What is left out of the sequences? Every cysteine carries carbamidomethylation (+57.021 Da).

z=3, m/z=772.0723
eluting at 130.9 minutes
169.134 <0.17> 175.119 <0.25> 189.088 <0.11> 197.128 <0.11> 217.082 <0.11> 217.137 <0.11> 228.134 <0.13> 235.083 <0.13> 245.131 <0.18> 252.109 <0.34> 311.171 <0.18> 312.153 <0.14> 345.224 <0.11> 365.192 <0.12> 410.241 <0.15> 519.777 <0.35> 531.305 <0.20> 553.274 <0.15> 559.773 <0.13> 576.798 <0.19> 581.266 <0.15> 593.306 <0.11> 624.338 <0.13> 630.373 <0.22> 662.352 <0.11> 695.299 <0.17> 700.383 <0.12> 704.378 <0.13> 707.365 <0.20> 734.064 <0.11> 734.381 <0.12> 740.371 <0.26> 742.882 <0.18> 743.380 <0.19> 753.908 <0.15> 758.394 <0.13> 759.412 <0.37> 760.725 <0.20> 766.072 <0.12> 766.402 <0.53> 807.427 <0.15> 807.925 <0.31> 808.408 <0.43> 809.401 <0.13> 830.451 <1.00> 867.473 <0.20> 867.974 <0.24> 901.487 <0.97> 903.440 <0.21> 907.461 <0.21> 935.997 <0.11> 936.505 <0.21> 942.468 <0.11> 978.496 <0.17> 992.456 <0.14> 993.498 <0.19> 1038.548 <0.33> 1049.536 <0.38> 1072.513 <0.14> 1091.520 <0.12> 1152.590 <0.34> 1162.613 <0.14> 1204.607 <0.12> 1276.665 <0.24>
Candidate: DTLNHNIVAAINHAAEVWGIR
Confidence in the match: 99%
Other candidates: none close
Mods: none | Molecular formula: C102H160N32O30 | Calculated mass: 2313.1978 Da | Matched intensity: 68% | Cleavages seen: 17 of 20 | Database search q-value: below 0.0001 | Taxon: Nematostella vectensis | Observed mass: 2313.195 Da
Peak labels: y1 (175.119), a2 (189.088), b2 (217.082), internal-LN (228.134), internal-NH (252.109), b3-H2O (312.153), y3 (345.224), internal-LNH (365.192), y9^2 (519.777), y4 (531.305), a5 (553.274), y10^2 (576.798), b5 (581.266), y11-H2O^2 (624.338), y5 (630.373), y18^3 (662.352), y13^2 (704.378), b13^2 (707.365), b14^2 (742.882), b14^2 M+1 (743.380), y14^2 (753.908), y6 (759.412), prec-H2O^3 (766.072), prec-NH3^3 (766.402), y7 (830.451), y16^2 (867.473), y16^2 M+1 (867.974), y8 (901.487), b8 (907.461), y17^2 (935.997), y17^2 M+1 (936.505), b9 (978.496), y9 (1038.548), b10 (1049.536), y10 (1152.590), b11 (1162.613), b12 (1276.665)

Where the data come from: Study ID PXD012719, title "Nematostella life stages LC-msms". The sample was taken from Nematostella vectensis. Proteins were proteolysed with trypsin. Fragmentation by HCD; spectra measured on Q Exactive.